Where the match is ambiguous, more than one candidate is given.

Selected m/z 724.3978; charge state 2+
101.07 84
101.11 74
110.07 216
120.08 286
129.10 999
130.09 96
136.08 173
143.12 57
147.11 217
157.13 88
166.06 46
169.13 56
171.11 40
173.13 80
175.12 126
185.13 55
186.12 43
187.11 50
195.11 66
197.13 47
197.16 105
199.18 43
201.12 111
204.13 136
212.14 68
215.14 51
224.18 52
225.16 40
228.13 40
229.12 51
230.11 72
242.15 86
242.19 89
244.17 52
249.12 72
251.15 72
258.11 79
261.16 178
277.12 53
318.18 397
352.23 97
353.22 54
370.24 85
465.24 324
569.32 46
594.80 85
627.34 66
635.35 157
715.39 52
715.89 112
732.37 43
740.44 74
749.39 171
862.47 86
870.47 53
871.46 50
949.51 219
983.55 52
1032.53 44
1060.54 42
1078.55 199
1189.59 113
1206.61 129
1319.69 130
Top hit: KLQESLNGLFGGGK
Estimated probability: 0.99
Modified residues: none | Chemical formula: C64H106N18O20 | Precursor mass error: -1.4 ppm | Bond coverage: 13 of 13 | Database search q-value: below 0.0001 | Observed mass: 1446.781 Da
Peak identities: 147.11 y1 | 204.13 y2 | 261.16 y3 | 318.18 y4 | 465.24 y5 | 635.35 y7 | 749.39 y8 | 862.47 y9 | 949.51 y10 | 1078.55 y11 | 1206.61 y12 | 1319.69 y13 | 242.19 b2 | 370.24 b3 | 870.47 b8 | 983.55 b9 | 129.10 y1-H2O | 130.09 y1-NH3 | 186.12 y2-H2O | 187.11 y2-NH3 | 732.37 y8-NH3 | 1060.54 y11-H2O | 1189.59 y12-NH3 | 594.80 y12-H2O^2+ | 224.18 b2-H2O | 225.16 b2-NH3 | 352.23 b3-H2O | 353.22 b3-NH3 | 101.11 a1 | 715.39 parent-H2O^2+ | 715.89 parent-NH3^2+ | 143.12 internal-GL-CO | 171.11 internal-GL | 173.13 internal-SL-CO | 201.12 internal-SL | 228.13 internal-LN | 230.11 internal-QE-CO | 242.15 internal-LQ | 258.11 internal-QE | 101.07 Imm-Q | 120.08 Imm-F

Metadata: Proteins were proteolysed with trypsin. Spectra from Q Exactive.